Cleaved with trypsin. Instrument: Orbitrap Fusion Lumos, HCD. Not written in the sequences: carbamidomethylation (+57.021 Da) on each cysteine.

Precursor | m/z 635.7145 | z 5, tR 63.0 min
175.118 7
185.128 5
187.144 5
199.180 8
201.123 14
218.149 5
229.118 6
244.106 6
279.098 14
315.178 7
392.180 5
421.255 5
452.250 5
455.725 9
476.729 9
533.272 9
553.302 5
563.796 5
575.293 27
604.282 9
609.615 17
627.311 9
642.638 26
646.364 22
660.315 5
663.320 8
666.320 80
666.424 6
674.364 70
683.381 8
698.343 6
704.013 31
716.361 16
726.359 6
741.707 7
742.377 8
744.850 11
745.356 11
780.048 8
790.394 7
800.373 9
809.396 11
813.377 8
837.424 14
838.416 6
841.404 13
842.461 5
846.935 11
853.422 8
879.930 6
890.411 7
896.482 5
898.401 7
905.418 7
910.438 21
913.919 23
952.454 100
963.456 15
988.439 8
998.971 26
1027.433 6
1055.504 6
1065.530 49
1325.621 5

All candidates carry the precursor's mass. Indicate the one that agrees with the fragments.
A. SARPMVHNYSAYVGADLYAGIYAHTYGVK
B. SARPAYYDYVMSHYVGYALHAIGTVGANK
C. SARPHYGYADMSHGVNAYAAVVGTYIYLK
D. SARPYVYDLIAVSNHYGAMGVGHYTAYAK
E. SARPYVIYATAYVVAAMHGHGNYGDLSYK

Choice D, SARPYVYDLIAVSNHYGAMGVGHYTAYAK.

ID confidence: high
Assignments: 218.149 [y2] | 452.250 [y4] | 553.302 [y5] | 716.361 [y6] | 853.422 [y7] | 910.438 [y8] | 455.725 [y8^2+] | 1325.621 [y13] | 663.320 [y13^2+] | 744.850 [y14^2+] | 813.377 [y15^2+] | 913.919 [y17^2+] | 609.615 [y17^3+] | 963.456 [y18^2+] | 642.638 [y18^3+] | 998.971 [y19^2+] | 666.320 [y19^3+] | 1055.504 [y20^2+] | 704.013 [y20^3+] | 741.707 [y21^3+] | 780.048 [y22^3+] | 315.178 [b3] | 575.293 [b5] | 674.364 [b6] | 837.424 [b7] | 952.454 [b8] | 476.729 [b8^2+] | 1065.530 [b9] | 533.272 [b9^2+] | 201.123 [y2-17] | 698.343 [y6-18] | 646.364 [a6] | 185.128 [int. IA] | 229.118 [int. DL] | 279.098 [int. YD] | 392.180 [int. YDL] | 745.356 [y14^2+ isotope]